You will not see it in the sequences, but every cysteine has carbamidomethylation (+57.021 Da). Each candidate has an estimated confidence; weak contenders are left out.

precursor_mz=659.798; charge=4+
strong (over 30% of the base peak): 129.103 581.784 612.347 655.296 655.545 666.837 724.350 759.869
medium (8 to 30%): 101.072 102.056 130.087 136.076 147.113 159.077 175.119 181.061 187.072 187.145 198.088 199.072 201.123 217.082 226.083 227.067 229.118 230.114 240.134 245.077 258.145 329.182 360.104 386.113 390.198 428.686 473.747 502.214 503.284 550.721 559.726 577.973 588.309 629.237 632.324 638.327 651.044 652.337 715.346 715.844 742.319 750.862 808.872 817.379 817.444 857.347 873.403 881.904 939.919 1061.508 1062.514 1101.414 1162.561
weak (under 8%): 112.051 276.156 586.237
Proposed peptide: QNCKDLDEDAN[Deamidated]GITDEGKEINEK
Confidence: firm, 99%
PTMs: deamidation on N11
Molecular formula: C105H170N30O47S
Backbone bonds with an ion: 15 of 22
Protein: Deoxynucleotidyltransferase terminal-interacting protein 2 (DNTTIP2, Q5QJE6)
Species: Homo sapiens
Order taken from the database: Q1-D7, G17-K18
What each peak is: y13++ 724.35; precursor-NH3++++ 655.55; y10++ 581.78; y1-H2O 129.10; y12++ 666.84; y14++ 759.87; precursor-H2O++++ 655.30; b5-NH3 629.24; Imm-E 102.06; b6-NH3 742.32; y1 147.11; b7-NH3 857.35; internal TD 217.08; internal DE 245.08; y10 1162.56; y15++ 817.38; y16++ 881.90; a1 101.07; y11++ 638.33; internal DL-CO 201.12; y8++ 473.75; b9-NH3 1101.41; b7-H2O++ 428.69; y5 632.32; b9-H2O++ 550.72; y3 390.20; b3-NH3 386.11; y13-NH3++ 715.84; b2-NH3 226.08; y7 817.44; internal DA-CO 159.08; y13-H2O++ 715.35; y2-H2O 258.15; internal DED 360.10; internal DL 229.12; y14-H2O++ 750.86; y4 503.28; internal DE-H2O 227.07; y1-NH3 130.09; y15-NH3++ 808.87; y9 13C 1062.51; y9 1061.51; b9++ 559.73; internal TD-H2O 199.07; internal DA 187.07; b8++ 502.21; b10-H2O++ 586.24; y2 276.16

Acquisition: organism=Homo sapiens. Conditions of this sample: strain: K562; material: nuclear fraction; extract: total protein; method: nanoLC-MS/MS Q Exactive Plus, data-dependent. The digestion used trypsin. Frag. method: HCD.